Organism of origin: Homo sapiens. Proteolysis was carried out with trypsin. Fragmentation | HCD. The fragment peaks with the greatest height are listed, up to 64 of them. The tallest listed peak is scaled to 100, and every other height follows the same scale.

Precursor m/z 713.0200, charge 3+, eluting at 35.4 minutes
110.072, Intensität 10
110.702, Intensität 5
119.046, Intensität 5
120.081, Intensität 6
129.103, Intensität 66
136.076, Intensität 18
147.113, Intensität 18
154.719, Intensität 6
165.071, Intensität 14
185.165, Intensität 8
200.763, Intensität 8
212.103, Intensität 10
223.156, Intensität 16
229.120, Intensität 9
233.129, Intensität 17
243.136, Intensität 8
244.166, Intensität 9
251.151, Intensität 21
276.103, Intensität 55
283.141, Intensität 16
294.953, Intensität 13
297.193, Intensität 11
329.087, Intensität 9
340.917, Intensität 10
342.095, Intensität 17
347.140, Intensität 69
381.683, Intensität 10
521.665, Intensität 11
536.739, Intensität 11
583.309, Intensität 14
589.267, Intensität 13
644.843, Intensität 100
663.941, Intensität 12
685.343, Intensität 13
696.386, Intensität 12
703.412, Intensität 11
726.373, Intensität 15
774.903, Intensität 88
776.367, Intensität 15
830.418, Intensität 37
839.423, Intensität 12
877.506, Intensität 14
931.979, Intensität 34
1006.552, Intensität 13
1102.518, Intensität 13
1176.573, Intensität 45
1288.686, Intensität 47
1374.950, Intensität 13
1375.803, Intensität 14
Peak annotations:
147.113	y1
877.506	y8
1006.552	y9
1288.686	y12
644.843	y12 2+
726.373	y13 2+
774.903	y14 2+
839.423	y15 2+
276.103	b2
347.140	b3
589.267	b5
129.103	y1-H2O
830.418	y15-H2O 2+
212.103	b2-CH4SO
283.141	b3-CH4SO
243.136	int LE
136.076	immonium Y
Proposed peptide: M[Oxidation]QALEPYPANESSKLVSEK - probable, 90%
Mods: oxidation on M1; Calculated mass: 2136.0409 Da; Mass error: -1.3 ppm; Explained intensity: 59%; Bond coverage: 9 of 18; Protein match: mRNA cap guanine-N(7) methyltransferase (RNMT, O43148); Order not shown by the fragments: M1-Q2, P8-N10, S12-E18